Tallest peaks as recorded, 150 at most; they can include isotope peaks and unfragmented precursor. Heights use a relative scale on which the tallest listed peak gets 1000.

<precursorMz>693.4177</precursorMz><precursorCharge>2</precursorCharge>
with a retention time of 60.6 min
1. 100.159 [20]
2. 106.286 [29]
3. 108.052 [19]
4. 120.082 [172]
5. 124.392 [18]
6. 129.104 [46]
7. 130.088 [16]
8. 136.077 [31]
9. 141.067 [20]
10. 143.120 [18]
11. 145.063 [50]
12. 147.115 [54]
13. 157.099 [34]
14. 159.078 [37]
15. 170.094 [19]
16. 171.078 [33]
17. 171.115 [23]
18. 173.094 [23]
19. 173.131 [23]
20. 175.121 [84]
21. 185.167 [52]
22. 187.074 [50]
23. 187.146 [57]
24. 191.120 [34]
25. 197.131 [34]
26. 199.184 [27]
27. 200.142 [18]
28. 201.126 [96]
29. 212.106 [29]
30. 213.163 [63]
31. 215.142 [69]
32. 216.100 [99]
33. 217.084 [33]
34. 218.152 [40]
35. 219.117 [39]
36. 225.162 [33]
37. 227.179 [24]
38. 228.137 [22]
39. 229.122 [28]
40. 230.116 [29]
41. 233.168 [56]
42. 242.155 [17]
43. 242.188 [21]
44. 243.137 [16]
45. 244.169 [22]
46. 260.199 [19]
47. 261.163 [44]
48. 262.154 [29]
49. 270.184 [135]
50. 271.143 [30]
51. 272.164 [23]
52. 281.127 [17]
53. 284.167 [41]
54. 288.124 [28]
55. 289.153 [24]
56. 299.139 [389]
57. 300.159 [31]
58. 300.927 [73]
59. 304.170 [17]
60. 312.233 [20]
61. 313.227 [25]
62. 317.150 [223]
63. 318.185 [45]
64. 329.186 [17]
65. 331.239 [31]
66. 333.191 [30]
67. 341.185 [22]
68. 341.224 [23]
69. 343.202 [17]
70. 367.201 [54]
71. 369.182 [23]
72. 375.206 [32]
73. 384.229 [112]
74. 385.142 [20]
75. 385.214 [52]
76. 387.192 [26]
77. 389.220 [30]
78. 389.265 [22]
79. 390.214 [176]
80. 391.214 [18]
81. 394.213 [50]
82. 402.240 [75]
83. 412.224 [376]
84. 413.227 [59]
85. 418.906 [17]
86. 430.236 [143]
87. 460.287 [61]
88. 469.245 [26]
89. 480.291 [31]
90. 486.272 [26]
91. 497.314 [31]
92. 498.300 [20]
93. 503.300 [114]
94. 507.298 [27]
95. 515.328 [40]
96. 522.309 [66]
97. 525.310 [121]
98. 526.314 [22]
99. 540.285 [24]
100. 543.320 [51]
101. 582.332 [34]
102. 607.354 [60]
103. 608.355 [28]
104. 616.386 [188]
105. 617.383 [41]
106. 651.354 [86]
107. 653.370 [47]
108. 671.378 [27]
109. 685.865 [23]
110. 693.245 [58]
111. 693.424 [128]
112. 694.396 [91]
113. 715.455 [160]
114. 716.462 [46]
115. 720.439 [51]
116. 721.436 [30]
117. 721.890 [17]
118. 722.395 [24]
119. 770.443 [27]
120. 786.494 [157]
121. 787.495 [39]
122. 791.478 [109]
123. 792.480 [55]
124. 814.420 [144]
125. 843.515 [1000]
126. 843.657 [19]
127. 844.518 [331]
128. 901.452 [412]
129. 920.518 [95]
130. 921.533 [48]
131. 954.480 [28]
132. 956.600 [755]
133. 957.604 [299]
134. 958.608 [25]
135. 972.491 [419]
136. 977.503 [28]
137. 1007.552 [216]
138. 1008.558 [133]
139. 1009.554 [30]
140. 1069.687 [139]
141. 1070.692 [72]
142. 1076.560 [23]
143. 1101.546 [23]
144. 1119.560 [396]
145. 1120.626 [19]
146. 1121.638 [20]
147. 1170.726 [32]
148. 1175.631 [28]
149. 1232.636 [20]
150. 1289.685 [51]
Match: SGATILGAVILGASR
Posterior probability: 99%
PTMs: none; Formula: C60H108N18O19; Calculated mass: 1384.8038 Da; Bond coverage: 13 of 14; Neutral mass: 1384.821 Da; Order not fixed by the main ion series: S1-G2
Ions assigned: internal AS-H2O = 141.067; internal LG-CO = 143.120; b2 = 145.063; internal AS = 159.078; internal LG = 171.115; internal AT = 173.094; y1 = 175.121; internal VI-CO = 185.167; internal TI-CO = 187.146; internal TI-H2O = 197.131; internal IL-CO = 199.184; internal GAT-H2O = 212.106; internal VI = 213.163; internal TI = 215.142; b3 = 216.100; internal IL = 227.179; internal GAV = 228.137; internal GAT = 230.116; internal LGA = 242.155; y2 = 262.154; a4 = 289.153; b4-H2O = 299.139; b4 = 317.150; internal LGAS = 329.186; y3 = 333.191; internal LGAV = 341.224; internal GATI = 343.202; y4 = 390.214; y4 13C = 391.214; a5 = 402.240; b5-H2O = 412.224; b5-H2O 13C = 413.227; b5 = 430.236; y5-NH3 = 486.272; y5 = 503.300; a6 = 515.328; b6-H2O = 525.310; b6-H2O 13C = 526.314; b6 = 543.320; b7-H2O = 582.332; y6 = 616.386; b8-H2O = 653.370; b8 = 671.378; y7 = 715.455; y7 13C = 716.462; b9 = 770.443; y8 = 786.494; y8 13C = 787.495; y9 = 843.515; y9 13C = 844.518; y10 = 956.600; y10 13C = 957.604; y10 13C2 = 958.608; y11 = 1069.687; y11 13C = 1070.692; y12 = 1170.726

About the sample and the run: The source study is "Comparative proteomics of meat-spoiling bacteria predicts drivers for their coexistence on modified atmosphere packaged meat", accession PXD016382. Recorded for this sample: material: bacterial cells; medium: meat simulation medium; time: exponential growth phase. Protease for the digest: trypsin. Data were collected with HCD fragmentation on Q Exactive HF-X.